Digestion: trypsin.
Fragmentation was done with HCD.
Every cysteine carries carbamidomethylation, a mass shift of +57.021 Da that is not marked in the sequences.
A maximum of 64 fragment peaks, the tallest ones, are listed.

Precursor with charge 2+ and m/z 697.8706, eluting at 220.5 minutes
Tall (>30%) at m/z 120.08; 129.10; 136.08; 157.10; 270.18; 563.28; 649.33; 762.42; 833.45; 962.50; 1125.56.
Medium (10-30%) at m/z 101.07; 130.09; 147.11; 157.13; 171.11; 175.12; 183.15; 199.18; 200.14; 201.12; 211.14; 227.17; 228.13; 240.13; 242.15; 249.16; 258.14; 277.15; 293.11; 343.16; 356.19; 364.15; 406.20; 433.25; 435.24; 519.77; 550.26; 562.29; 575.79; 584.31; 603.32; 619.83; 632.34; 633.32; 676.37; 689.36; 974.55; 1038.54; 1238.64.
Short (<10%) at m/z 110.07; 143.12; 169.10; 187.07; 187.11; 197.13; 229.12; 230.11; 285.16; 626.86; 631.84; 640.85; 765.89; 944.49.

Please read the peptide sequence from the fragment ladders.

The neutral mass calculated from the precursor m/z 697.8706 and charge 2+ is 1393.727 Da.

Beginning at water plus a proton (19.018), read the y ions from the C-terminus:
y1 147.11: +128.09 = K
y3 435.24: +288.13 = maybe C(+57.02) + K; order not shown
y4 550.26: +115.02 = D
y5 649.33: +99.07 = V
y6 762.42: +113.09 = L/I
y7 833.45: +71.03 = A
y8 962.50: +129.05 = E
y9 1125.56: +163.06 = Y
y10 1238.64: +113.08 = L/I
Gap between the last y ion and the whole peptide (MH+): 156.09 = maybe R, or G + V; order not shown

b series from the N-terminal end, starting value H+ (1.007):
b(n) 157.10: +156.09 = maybe R, or G + V; order not shown
b(n) 270.18: +113.08 = L/I
b(n) 433.25: +163.07 = Y
b(n) 562.29: +129.04 = E
b(n) 633.32: +71.03 = A

Combined: [156.09]LYEALVD[288.13]K. These steps give only the mass of each gap. Leu and Ile weigh the same, so both are written L.

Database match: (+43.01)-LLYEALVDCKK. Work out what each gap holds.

(+43.01)-L accounts for the 156.09 gap (calc. 156.090).
C(+57.02)K accounts for the 288.13 gap (calc. 288.126).
Whole peptide: calculated 1393.728 Da, measured 1393.727.

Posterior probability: 0.99
Peak identities:
  129.10 a1
  130.09 y1-NH3
  136.08 imm. Y
  147.11 y1
  157.10 b1
  249.16 internal LY-CO
  270.18 b2
  277.15 internal LY
  293.11 internal YE
  364.15 internal YEA
  406.20 internal LYE
  433.25 b3
  435.24 y3
  550.26 y4
  562.29 b4
  563.28 y9²⁺
  619.83 y10²⁺
  633.32 b5
  649.33 y5
  689.36 precursor-NH3²⁺
  762.42 y6
  833.45 y7
  944.49 y8-H2O
  962.50 y8
  1125.56 y9
  1238.64 y10